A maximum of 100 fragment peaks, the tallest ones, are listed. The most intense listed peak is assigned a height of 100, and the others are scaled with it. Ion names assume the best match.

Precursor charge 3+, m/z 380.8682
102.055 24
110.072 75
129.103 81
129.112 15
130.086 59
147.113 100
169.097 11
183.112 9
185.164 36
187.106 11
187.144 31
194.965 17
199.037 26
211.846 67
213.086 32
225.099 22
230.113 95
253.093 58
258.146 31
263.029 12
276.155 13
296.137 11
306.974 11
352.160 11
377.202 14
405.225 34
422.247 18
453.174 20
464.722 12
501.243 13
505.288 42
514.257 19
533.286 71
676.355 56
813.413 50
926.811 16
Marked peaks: 147.113 y1 +K | 276.155 y2 +E | 377.202 y3 +T | 676.355 y6 +AEV | 813.413 y7 +H | 464.722 y8^2+ +D | 514.257 y9^2+ +V | 129.103 y1-H2O | 130.086 y1-NH3 | 258.146 y2-H2O | 185.164 a2 | 352.160 internal VDH | 453.174 internal DHAE | 102.055 imm E | 110.072 imm H
Rank 1: IVDHAEVTEK [99%]
PTMs: none
Formula: C49H81N13O18
Monoisotopic mass: 1139.5823 Da
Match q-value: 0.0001
Source protein: Ribosomal RNA small subunit methyltransferase A (rsmA, P37468)
Position in protein: 40-49
Taxon: Bacillus subtilis
Residues whose order the peaks leave open: A5-V7

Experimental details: The biological source of the sample is Bacillus subtilis subsp. subtilis str. 168. Recorded for this sample: strain: 168. Cleaved with trypsin. Tandem mass spectra were obtained on Q Exactive.